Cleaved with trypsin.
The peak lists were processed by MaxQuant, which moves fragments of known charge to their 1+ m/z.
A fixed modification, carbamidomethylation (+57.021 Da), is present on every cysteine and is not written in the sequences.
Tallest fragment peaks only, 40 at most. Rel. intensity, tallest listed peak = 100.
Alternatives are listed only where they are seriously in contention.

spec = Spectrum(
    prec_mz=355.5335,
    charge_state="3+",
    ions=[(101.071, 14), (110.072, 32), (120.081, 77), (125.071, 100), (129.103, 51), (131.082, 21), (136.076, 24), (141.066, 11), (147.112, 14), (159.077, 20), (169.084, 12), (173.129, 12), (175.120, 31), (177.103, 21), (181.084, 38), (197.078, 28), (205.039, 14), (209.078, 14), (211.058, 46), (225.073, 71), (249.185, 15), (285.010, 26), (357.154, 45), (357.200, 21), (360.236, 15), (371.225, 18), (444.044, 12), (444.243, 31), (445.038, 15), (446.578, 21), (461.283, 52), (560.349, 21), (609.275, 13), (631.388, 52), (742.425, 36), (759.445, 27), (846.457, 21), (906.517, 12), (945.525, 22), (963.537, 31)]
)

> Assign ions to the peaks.
101.071 imm Q, 120.081 imm F, 131.082 a2+, 141.066 b2-H2O+, 159.077 b2+, 175.120 y1+, 360.236 y3+, 371.225 y7-H2O++, 461.283 y4+, 560.349 y5+, 631.388 y6+, 742.425 y7-NH3+, 759.445 y7+, 906.517 y8+, 945.525 y9-H2O+, 963.537 y9+

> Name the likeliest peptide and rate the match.
TGFQAVTGKR - secure

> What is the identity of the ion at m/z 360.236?
The peak at m/z 360.236 comes from y3+, that is, the last 3 residues (GKR), charge 1+.